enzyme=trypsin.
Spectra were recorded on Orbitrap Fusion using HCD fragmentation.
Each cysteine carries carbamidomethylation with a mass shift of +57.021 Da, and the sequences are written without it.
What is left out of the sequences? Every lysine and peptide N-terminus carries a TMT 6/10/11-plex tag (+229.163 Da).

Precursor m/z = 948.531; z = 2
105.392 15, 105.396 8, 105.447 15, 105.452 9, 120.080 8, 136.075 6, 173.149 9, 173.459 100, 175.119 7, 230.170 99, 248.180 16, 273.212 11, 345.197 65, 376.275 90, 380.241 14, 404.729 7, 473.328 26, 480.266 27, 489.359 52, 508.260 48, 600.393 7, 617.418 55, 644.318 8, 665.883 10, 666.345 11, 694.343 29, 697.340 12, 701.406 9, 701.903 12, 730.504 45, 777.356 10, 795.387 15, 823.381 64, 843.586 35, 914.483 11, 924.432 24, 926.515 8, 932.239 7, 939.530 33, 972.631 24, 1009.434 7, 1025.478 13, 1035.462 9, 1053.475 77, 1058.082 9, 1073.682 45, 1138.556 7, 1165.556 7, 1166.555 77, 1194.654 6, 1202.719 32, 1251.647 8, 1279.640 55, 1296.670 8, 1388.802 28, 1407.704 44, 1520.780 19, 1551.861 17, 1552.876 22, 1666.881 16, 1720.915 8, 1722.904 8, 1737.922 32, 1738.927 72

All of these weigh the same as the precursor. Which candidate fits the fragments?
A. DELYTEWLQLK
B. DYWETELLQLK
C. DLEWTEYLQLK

B.

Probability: 99%
Ions assigned: 230.170 (intact tag), 376.275 (y1+), 1166.555 (b7+), 1053.475 (b6+), 345.197 (b1+), 823.381 (b4+), 1279.640 (b8+), 617.418 (y3+), 489.359 (y2+), 508.260 (b2+), 730.504 (y4+), 1073.682 (y7+), 1407.704 (b9+), 843.586 (y5+), 939.530 (precursor-H2O++), 1202.719 (y8+), 694.343 (b3+), 1388.802 (y9+), 480.266 (a2+), 972.631 (y6+), 924.432 (b5+), 1552.876 (y10+ M+1), 1520.780 (b10+), 1551.861 (y10+), 795.387 (a4+), 1025.478 (a6+), 666.345 (a3+), 1035.462 (b6-H2O+), 1251.647 (a8+), 600.393 (y3-NH3+), 1138.556 (a7+), 136.075 (Imm-Y)